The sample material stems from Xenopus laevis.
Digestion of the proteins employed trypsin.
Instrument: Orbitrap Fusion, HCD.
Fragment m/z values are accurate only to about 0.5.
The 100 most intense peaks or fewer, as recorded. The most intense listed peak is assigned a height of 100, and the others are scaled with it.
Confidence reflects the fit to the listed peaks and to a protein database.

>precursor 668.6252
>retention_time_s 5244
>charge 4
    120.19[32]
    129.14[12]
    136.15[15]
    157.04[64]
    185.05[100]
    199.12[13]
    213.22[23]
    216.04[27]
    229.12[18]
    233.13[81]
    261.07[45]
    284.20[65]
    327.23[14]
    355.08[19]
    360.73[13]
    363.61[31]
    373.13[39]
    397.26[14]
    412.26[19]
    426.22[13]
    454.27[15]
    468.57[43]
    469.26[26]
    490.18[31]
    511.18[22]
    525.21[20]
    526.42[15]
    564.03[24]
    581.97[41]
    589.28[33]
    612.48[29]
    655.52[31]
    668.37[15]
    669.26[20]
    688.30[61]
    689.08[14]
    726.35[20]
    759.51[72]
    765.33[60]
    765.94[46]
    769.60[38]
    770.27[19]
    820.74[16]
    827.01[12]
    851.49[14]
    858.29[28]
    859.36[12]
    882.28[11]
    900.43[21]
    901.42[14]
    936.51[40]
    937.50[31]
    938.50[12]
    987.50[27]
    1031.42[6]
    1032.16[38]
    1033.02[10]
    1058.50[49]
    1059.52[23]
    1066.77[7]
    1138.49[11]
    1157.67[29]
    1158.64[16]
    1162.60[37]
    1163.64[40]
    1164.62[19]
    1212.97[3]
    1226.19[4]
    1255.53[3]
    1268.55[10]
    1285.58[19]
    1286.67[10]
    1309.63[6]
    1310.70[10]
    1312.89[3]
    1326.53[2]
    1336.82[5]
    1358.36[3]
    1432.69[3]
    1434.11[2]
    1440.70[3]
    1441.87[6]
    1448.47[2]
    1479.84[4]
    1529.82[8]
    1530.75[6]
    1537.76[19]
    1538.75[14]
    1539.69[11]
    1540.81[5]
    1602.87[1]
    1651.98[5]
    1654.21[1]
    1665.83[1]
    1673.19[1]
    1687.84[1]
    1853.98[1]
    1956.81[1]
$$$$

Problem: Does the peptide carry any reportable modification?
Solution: No, none to report.

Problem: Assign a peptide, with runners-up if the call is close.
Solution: AIVLAAAPGEKLPMFPEPLHVFAPR (99%)

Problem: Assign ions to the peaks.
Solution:
185.05 → b2
284.20 → b3
157.04 → y1-H2O or a2
688.30 → y18+++
581.97 → y10++
936.51 → y8
769.60 → y13++
1162.60 → y10
589.28 → y5
120.19 → F immonium
363.61 → y6++
655.52 → y11++
490.18 → y4
469.26 → y8++
511.18 → b11++
726.35 → y6
1537.76 → y13
1538.75 → y13 isotope
397.26 → b4
199.12 → b4++
1138.49 → y21++
1031.42 → y18++
1309.63 → y11
1440.70 → y12

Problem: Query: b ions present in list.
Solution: b2, b3, b4 and b11.

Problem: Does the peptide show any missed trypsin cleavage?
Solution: The sequence shows 1: after K11.

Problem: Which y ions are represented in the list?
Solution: y4, y5, y6, y8, y10, y11, y12, y13, y18 and y21.

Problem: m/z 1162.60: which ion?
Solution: Ion y10 is the peak at m/z 1162.60: the last 10 residues (PEPLHVFAPR), charge 1+.